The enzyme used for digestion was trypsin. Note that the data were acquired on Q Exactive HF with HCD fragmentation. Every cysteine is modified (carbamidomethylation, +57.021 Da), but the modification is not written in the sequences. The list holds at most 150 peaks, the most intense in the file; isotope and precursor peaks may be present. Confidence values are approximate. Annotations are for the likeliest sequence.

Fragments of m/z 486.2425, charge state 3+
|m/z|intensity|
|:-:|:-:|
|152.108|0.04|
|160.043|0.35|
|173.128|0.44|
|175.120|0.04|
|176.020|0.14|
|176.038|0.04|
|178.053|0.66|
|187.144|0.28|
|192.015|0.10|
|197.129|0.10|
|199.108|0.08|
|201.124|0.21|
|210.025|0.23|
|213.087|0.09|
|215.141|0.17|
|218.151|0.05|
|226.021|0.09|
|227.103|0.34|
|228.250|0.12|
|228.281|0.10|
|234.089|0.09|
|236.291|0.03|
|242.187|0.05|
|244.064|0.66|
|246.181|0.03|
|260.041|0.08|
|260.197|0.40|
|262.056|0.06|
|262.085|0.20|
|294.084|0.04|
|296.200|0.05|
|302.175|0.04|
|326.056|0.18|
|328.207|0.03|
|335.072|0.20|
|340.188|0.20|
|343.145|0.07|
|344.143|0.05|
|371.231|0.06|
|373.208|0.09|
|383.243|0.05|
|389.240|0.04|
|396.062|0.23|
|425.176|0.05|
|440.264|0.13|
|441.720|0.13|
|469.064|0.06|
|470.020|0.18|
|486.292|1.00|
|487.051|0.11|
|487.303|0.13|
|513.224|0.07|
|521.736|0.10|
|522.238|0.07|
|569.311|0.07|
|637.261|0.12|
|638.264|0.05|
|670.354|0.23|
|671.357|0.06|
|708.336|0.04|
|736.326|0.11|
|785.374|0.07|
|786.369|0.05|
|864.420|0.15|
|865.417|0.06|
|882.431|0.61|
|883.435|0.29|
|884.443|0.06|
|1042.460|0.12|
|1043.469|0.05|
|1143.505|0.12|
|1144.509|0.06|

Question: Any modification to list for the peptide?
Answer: None.

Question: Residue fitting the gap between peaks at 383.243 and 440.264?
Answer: Peak-to-peak difference 57.021; matches glycine (G), residue mass 57.021.

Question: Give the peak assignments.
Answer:
y(8) 882.431
y(8) isotope 883.435
a(2) 187.144
y(6) 670.354
b(2) 215.141
y(8)-H2O 864.420
y(8)(2+) 441.720
y(4) 440.264
y(9) 1042.460
y(10) 1143.505
PDTEGH internal 637.261
b(2)-H2O 197.129
y(9)(2+) 521.736
y(7) 785.374
y(9)(2+) isotope 522.238
y(5) 569.311
y(9)-NH3(2+) 513.224
y(8)-H2O isotope 865.417
y(10) isotope 1144.509
y(6) isotope 671.357
y(8) 2nd isotope 884.443
b(3)-H2O 296.200
PDTEGH internal isotope 638.264
y(9) isotope 1043.469
y(3) 383.243
TEGH internal 425.176
y(2) 246.181

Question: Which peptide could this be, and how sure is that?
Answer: ITVTCPDTEGHVK (99%)